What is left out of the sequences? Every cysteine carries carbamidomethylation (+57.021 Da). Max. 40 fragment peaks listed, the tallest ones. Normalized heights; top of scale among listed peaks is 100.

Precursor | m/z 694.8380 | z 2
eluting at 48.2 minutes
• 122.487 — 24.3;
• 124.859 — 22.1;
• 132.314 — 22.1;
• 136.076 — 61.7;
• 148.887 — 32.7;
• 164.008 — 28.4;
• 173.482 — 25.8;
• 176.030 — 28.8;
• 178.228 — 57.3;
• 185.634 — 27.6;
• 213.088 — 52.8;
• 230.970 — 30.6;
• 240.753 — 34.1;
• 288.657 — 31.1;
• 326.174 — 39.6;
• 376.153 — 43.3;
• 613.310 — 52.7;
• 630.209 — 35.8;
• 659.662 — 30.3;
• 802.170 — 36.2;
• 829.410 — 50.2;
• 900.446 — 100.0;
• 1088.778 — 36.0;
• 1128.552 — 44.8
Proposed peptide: YPDIAINDENPK, probability 0.90
Mods: none
Molecular formula: C61H93N15O22
Precursor mass error: -0.4 ppm
Matched intensity: 41%
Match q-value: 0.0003
Source protein: Uncharacterized protein (PBANKA_1365100, A0A509AYN3)
Location: 489-500
Precursor neutral mass: 1387.661 Da
Order taken from the database: I6-K12
Marked peaks: 136.076 (immonium Y); 326.174 (int PDI); 376.153 (b3); 613.310 (y11(2+)); 829.410 (y7); 900.446 (y8); 1128.552 (y10)

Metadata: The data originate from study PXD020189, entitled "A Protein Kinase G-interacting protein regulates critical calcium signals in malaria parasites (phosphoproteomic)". The sample was obtained from Plasmodium berghei ANKA. The sample: strain: ANKA. The proteins had been digested by trypsin. The peptides were measured on Orbitrap Fusion Lumos.